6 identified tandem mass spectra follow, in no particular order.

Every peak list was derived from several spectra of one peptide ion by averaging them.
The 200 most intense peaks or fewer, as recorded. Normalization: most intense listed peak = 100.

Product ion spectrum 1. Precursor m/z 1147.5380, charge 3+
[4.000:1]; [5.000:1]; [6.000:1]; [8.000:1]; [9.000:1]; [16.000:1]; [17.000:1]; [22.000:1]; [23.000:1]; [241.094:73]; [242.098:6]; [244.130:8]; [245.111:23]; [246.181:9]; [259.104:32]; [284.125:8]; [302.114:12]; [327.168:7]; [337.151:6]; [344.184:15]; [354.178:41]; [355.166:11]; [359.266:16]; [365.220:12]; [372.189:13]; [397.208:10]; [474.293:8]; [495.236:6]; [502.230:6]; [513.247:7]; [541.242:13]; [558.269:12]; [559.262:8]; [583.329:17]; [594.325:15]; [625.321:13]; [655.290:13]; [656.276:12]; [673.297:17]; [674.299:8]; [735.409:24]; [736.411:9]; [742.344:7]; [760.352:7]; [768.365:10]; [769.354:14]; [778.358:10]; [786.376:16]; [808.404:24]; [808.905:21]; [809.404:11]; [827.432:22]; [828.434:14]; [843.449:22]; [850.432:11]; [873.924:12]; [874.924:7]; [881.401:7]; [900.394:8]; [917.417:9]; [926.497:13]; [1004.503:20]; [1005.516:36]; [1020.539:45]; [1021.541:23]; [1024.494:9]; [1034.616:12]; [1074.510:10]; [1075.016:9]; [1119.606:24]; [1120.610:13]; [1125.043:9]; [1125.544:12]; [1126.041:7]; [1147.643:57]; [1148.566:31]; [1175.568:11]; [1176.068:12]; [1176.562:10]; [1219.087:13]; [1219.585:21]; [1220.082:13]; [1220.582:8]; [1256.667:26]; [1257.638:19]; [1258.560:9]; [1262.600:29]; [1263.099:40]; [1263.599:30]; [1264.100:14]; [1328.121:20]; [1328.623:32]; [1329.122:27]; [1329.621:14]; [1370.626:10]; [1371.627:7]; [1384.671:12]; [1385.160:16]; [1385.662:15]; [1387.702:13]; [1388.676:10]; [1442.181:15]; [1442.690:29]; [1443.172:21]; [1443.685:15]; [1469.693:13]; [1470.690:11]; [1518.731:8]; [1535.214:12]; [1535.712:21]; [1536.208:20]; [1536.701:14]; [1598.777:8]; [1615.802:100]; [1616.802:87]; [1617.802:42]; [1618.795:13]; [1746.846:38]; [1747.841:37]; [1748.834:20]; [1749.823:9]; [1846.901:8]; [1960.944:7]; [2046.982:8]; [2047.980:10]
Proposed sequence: NGSLWDLMSSTTTSNVMPMMHVGLDNFDLVK (almost certain, 99%)
What each peak is: 246.18 y2, 359.27 y3, 474.29 y4, 735.41 y6, 850.43 y7, 1020.54 y9, 1119.61 y10, 1256.67 y11, 1387.70 y12, 1615.80 y14, 808.40 y14++, 1746.85 y15, 873.92 y15++, 2046.98 y18, 1074.51 y19++, 1125.04 y20++, 1175.57 y21++, 1219.09 y22++, 1262.60 y23++, 1328.12 y24++, 1384.67 y25++, 1442.18 y26++, 1535.21 y27++, 259.10 b3, 372.19 b4, 558.27 b5, 673.30 b6, 786.38 b7, 917.42 b8, 1598.78 y14-NH3, 241.09 b3-H2O, 354.18 b4-H2O, 355.17 b4-NH3, 541.24 b5-NH3, 655.29 b6-H2O, 768.37 b7-H2O, 769.35 b7-NH3, 900.39 b8-NH3, 302.11 internal WD, 502.23 internal SLWD, 242.10 b3-H2O isotope, 559.26 b5 isotope, 674.30 b6 isotope, 736.41 y6 isotope, 808.91 y14++ isotope, 809.40 y14++ 2nd isotope, 1021.54 y9 isotope, 1075.02 y19++ isotope, 1120.61 y10 isotope, 1125.54 y20++ isotope, 1126.04 y20++ 2nd isotope, 1176.07 y21++ isotope, 1176.56 y21++ 2nd isotope, 1219.59 y22++ isotope, 1220.08 y22++ 2nd isotope, 1220.58 y22++ 3rd isotope, 1263.10 y23++ isotope, 1263.60 y23++ 2nd isotope, 1264.10 y23++ 3rd isotope, 1328.62 y24++ isotope, 1329.12 y24++ 2nd isotope, 1329.62 y24++ 3rd isotope, 1385.16 y25++ isotope, 1385.66 y25++ 2nd isotope, 1442.69 y26++ isotope, 1443.17 y26++ 2nd isotope, 1443.69 y26++ 3rd isotope, 1535.71 y27++ isotope, 1536.21 y27++ 2nd isotope, 1536.70 y27++ 3rd isotope, 1616.80 y14 isotope, 1617.80 y14 2nd isotope, 1618.80 y14 3rd isotope, 1747.84 y15 isotope, 1748.83 y15 2nd isotope, 1749.82 y15 3rd isotope, 2047.98 y18 isotope

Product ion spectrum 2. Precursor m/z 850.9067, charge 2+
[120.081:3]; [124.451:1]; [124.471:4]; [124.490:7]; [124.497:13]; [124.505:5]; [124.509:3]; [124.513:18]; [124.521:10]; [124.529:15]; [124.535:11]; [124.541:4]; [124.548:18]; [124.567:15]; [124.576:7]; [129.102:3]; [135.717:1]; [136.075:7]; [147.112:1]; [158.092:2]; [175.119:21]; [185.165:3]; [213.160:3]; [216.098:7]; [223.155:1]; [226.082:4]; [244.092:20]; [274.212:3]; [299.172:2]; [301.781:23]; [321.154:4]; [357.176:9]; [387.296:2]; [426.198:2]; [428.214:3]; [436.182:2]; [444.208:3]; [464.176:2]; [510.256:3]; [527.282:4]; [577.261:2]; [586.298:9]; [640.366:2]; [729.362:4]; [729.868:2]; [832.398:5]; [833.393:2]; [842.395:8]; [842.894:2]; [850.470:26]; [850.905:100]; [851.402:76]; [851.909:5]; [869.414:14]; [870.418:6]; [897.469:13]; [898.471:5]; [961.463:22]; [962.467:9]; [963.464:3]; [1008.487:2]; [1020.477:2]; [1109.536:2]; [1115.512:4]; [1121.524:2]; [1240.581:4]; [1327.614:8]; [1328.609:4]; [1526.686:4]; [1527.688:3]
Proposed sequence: NELSMTRPGETFYR (highly likely, 90%)
What each peak is: 175.12 y1, 586.30 y4, 869.41 y7, 729.36 y12++, 244.09 b2, 357.18 b3, 444.21 b4, 832.40 b7, 1115.51 b10, 1526.69 b13, 158.09 y1-NH3, 321.15 y2-NH3, 1008.49 y8-NH3, 1109.54 y9-NH3, 1240.58 y10-NH3, 1327.61 y11-NH3, 226.08 b2-H2O, 426.20 b4-H2O, 216.10 a2, 842.40 prec-NH3++, 850.91 prec++, 120.08 imm F, 136.08 imm Y, 729.87 y12++ isotope, 833.39 b7 isotope, 842.89 prec-NH3++ isotope, 851.40 prec++ isotope, 851.91 prec++ 2nd isotope, 870.42 y7 isotope, 1328.61 y11-NH3 isotope, 1527.69 b13 isotope

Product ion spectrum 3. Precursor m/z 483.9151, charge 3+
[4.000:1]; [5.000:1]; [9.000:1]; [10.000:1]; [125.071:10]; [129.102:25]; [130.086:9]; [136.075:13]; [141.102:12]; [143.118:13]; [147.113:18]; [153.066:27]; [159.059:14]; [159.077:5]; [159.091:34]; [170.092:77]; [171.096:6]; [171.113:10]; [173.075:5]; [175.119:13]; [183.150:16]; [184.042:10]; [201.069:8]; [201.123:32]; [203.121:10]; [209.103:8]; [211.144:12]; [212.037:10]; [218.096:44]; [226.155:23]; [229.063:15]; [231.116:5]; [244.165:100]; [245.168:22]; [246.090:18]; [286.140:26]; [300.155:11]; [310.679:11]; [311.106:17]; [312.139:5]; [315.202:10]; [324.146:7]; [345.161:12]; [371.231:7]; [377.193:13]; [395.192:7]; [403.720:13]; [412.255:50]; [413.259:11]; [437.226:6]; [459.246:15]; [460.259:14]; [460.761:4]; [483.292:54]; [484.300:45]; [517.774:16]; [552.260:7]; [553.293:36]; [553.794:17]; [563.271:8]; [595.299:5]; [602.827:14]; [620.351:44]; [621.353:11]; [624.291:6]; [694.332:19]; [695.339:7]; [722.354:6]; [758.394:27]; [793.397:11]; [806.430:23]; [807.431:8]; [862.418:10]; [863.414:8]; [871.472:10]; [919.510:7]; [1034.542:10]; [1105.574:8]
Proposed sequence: NMVADLWHAPAPK (almost certain, 99%)
What each peak is: 147.11 y1, 244.17 y2, 315.20 y3, 412.26 y4, 620.35 y6, 310.68 y6++, 806.43 y7, 403.72 y7++, 919.51 y8, 460.26 y8++, 1034.54 y9, 517.77 y9++, 1105.57 y10, 553.29 y10++, 602.83 y11++, 246.09 b2, 345.16 b3, 129.10 y1-H2O, 130.09 y1-NH3, 226.16 y2-H2O, 229.06 b2-NH3, 218.10 a2, 143.12 internal VA-CO, 171.11 internal VA, 203.12 internal MV-CO, 209.10 internal HA, 231.12 internal MV, 286.14 internal VAD, 300.16 internal ADL, 324.15 internal WH, 377.19 internal HAPA, 437.23 internal LWH, 552.26 internal DLWH, 159.09 imm W, 245.17 y2 isotope, 413.26 y4 isotope, 460.76 y8++ isotope, 553.79 y10++ isotope, 621.35 y6 isotope, 807.43 y7 isotope

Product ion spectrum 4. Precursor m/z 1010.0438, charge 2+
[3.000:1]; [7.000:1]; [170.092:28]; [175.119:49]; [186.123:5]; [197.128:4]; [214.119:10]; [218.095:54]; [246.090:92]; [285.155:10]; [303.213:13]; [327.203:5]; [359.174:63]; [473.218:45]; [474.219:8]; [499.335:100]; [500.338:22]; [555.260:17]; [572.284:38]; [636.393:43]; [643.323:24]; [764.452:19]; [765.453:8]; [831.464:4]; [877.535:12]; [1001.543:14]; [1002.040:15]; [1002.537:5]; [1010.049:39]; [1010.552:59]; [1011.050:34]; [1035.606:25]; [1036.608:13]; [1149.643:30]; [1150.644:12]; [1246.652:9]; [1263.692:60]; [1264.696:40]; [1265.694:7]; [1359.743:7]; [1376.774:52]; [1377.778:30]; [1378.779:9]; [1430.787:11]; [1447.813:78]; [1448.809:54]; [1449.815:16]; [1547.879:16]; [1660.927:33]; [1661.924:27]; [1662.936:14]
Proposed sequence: NMINVALNNGTLQHPVKGV (almost certain, 99%)
What each peak is: 303.21 y3, 499.34 y5, 636.39 y6, 764.45 y7, 877.54 y8, 1035.61 y10, 1149.64 y11, 1263.69 y12, 1376.77 y13, 1447.81 y14, 1660.93 y16, 246.09 b2, 359.17 b3, 473.22 b4, 572.28 b5, 643.32 b6, 1246.65 y12-NH3, 1359.74 y13-NH3, 1430.79 y14-NH3, 555.26 b5-NH3, 218.10 a2, 1001.54 prec-NH3++, 1010.05 prec++, 186.12 internal KG, 197.13 internal PV, 214.12 internal NV, 285.16 internal NVA, 327.20 internal INV, 474.22 b4 isotope, 500.34 y5 isotope, 765.45 y7 isotope, 1002.04 prec-NH3++ isotope, 1002.54 prec-NH3++ 2nd isotope, 1010.55 prec++ isotope, 1011.05 prec++ 2nd isotope, 1036.61 y10 isotope, 1150.64 y11 isotope, 1264.70 y12 isotope, 1265.69 y12 2nd isotope, 1377.78 y13 isotope, 1378.78 y13 2nd isotope, 1448.81 y14 isotope, 1449.82 y14 2nd isotope, 1661.92 y16 isotope, 1662.94 y16 2nd isotope

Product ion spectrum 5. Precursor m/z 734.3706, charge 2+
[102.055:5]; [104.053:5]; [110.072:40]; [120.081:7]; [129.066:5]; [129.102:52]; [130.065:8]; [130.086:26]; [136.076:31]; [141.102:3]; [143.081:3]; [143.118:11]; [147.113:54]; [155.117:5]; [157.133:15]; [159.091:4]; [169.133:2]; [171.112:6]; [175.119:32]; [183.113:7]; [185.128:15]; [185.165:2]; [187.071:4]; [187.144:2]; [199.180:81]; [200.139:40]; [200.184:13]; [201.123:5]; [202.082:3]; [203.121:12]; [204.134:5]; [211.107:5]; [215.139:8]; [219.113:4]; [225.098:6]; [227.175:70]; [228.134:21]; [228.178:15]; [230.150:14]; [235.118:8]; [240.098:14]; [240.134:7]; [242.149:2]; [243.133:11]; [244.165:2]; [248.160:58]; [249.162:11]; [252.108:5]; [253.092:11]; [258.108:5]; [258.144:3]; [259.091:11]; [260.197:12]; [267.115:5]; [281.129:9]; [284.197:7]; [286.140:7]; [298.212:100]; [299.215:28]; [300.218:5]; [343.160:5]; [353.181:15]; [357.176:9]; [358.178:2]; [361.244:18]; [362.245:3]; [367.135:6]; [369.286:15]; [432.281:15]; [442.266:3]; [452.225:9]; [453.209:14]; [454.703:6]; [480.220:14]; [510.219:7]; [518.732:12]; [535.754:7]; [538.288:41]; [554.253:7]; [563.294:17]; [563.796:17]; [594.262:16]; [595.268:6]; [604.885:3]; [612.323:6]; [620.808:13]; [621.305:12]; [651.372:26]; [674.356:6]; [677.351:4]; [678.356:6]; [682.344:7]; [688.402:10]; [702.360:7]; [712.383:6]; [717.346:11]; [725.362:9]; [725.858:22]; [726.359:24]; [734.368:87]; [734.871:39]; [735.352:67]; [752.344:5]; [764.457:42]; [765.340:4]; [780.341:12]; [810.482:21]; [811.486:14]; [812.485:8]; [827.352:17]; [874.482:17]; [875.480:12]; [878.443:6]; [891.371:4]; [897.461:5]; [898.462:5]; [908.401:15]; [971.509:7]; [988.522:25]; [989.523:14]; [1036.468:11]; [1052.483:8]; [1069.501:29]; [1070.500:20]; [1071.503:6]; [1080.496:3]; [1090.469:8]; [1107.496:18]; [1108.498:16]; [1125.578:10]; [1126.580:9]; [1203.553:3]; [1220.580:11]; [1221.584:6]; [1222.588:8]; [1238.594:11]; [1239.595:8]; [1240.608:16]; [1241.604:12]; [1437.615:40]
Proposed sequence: NLDHNWQQALTK (almost certain, 99%)
What each peak is: 147.11 y1, 248.16 y2, 361.24 y3, 432.28 y4, 688.40 y6, 874.48 y7, 988.52 y8, 1125.58 y9, 563.29 y9++, 1240.61 y10, 620.81 y10++, 677.35 y11++, 228.13 b2, 343.16 b3, 480.22 b4, 594.26 b5, 780.34 b6, 908.40 b7, 454.70 b7++, 1036.47 b8, 518.73 b8++, 1107.50 b9, 554.25 b9++, 1220.58 b10, 129.10 y1-H2O, 130.09 y1-NH3, 230.15 y2-H2O, 1222.59 y10-H2O, 211.11 b2-NH3, 891.37 b7-NH3, 510.22 b8-NH3++, 1090.47 b9-NH3, 1203.55 b10-NH3, 200.14 a2, 452.23 a4, 752.34 a6, 725.36 prec-H2O++, 725.86 prec-NH3++, 734.37 prec++, 367.14 internal DHN, 110.07 imm H, 159.09 imm W, 249.16 y2 isotope, 362.25 y3 isotope, 563.80 y9++ isotope, 595.27 b5 isotope, 621.31 y10++ isotope, 726.36 prec-NH3++ isotope, 734.87 prec++ isotope, 875.48 y7 isotope, 989.52 y8 isotope, 1108.50 b9 isotope, 1126.58 y9 isotope, 1221.58 b10 isotope, 1241.60 y10 isotope

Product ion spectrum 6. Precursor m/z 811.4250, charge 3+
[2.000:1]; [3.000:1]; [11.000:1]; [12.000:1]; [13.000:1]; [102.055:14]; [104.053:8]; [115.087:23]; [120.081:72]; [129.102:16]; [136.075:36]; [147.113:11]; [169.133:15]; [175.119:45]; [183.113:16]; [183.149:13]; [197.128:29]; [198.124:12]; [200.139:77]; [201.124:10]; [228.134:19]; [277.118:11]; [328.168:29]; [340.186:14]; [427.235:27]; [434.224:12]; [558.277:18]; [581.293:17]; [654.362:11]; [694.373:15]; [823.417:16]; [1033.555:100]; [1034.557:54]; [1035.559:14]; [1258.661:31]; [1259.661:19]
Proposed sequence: NLPVMVMLFEPQPLELFATDK (highly likely, 90%)
What each peak is: 147.11 y1, 434.22 y4, 581.29 y5, 694.37 y6, 823.42 y7, 1033.56 y9, 1258.66 y11, 228.13 b2, 654.36 b6, 129.10 y1-H2O, 200.14 a2, 169.13 internal PV-CO, 197.13 internal PV, 277.12 internal FE, 328.17 internal PVM, 340.19 internal PLE, 427.24 internal PVMV, 558.28 internal PVMVM, 102.06 imm E, 104.05 imm M, 120.08 imm F, 1034.56 y9 isotope, 1035.56 y9 2nd isotope, 1259.66 y11 isotope

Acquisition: Sample species: Escherichia coli. Precursors were fragmented using HCD.